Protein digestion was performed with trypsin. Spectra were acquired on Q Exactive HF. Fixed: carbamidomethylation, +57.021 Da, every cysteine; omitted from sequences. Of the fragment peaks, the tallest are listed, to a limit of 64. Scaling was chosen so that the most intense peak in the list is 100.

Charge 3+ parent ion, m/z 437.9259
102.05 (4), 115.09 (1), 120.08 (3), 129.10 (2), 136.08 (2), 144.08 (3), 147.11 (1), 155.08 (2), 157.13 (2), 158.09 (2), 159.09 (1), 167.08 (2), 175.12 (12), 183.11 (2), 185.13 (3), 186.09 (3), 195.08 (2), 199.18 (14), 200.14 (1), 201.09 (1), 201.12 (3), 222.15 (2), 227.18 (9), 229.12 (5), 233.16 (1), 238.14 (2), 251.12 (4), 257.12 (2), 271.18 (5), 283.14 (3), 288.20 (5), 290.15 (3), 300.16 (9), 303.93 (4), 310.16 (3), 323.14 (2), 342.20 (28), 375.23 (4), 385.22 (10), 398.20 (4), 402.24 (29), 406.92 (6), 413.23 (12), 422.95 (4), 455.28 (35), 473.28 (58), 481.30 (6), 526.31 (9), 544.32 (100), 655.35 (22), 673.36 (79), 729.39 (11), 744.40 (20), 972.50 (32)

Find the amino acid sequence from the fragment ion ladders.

The precursor ion (m/z 437.9259, charge 3+) has a neutral mass of 1310.756 Da.

From a start of water plus a proton (19.018), the y ions read from the C-terminal end:
y1 175.12: +156.10 = R
y2 288.20: +113.08 = L/I
y3 402.24: +114.04 = N
y4 473.28: +71.04 = A
y5 544.32: +71.04 = A
y6 673.36: +129.04 = E
y7 744.40: +71.04 = A
y9 972.50: +228.10 = tentatively D + L/I, or E + V, or M + P, or N + N, order unknown
The last y ion falls 339.26 short of MH+, which corresponds to a stretch of undetermined residues

b series read N-terminus first; origin at a proton (1.007):
b2 227.18: +226.17 = perhaps L/I + L/I
b4 455.28: +228.10 = tentatively D + L/I, or E + V, or M + P, or N + N, order unknown

Between the cleavages of b 227.18 and y 972.50, by the precursor mass: 113.09 = L/I
Between the cleavages of b 455.28 and y 972.50, by the precursor mass: 115.01 = D
Between the cleavages of b 455.28 and y 744.40, by the precursor mass: 113.09 = L/I

These singly charged ions give only part of the sequence: <226.17>LDLAEAANLR. I and L are not distinguished.

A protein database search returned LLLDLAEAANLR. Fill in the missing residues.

LL weighs 226.168, for the gap of 226.17.
Total: 1310.756 Da calculated, 1310.756 Da from the precursor.

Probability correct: 99%
Interpreted peaks:
175.12 y1 +R
288.20 y2 +L
402.24 y3 +N
473.28 y4 +A
544.32 y5 +A
673.36 y6 +E
744.40 y7 +A
972.50 y9 +DL
227.18 b2 +LL
455.28 b4 +LD
158.09 y1-NH3
271.18 y2-NH3
385.22 y3-NH3
655.35 y6-H2O
199.18 a2
157.13 internal LA-CO
185.13 internal LA
186.09 internal AN
201.09 internal AE
201.12 internal LD-CO
229.12 internal LD
300.16 internal DLA
342.20 internal LLD
413.23 internal LDLA
102.05 immonium E